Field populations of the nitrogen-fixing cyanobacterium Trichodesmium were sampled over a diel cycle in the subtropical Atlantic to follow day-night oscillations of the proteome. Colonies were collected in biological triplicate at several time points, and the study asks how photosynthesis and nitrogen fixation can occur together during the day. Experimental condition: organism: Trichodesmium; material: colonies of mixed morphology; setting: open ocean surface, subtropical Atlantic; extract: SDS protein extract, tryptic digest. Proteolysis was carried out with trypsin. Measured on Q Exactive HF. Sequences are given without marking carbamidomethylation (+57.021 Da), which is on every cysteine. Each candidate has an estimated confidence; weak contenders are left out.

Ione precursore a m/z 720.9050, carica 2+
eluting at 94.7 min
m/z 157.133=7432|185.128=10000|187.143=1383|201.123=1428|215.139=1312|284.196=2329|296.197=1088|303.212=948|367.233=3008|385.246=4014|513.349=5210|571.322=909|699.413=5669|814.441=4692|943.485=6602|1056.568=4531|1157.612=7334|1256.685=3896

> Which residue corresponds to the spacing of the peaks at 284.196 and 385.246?
Spacing 101.050 -> threonine (T), residue mass 101.048.

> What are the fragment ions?
303.212 y2 +RK; 513.349 y4 +PI; 699.413 y6 +GE; 814.441 y7 +D; 943.485 y8 +E; 1056.568 y9 +L; 1157.612 y10 +T; 1256.685 y11 +V; 185.128 b2 +AI; 284.196 b3 +V; 385.246 b4 +T; 367.233 b4-18; 157.133 a2; 187.143 internal-TL-28; 201.123 internal-VT; 215.139 internal-TL

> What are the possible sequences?
AIVTLEDGEPIRK [99%]

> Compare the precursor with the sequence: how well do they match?
The deviation from the calculated m/z of 720.9065 is -2.0 ppm.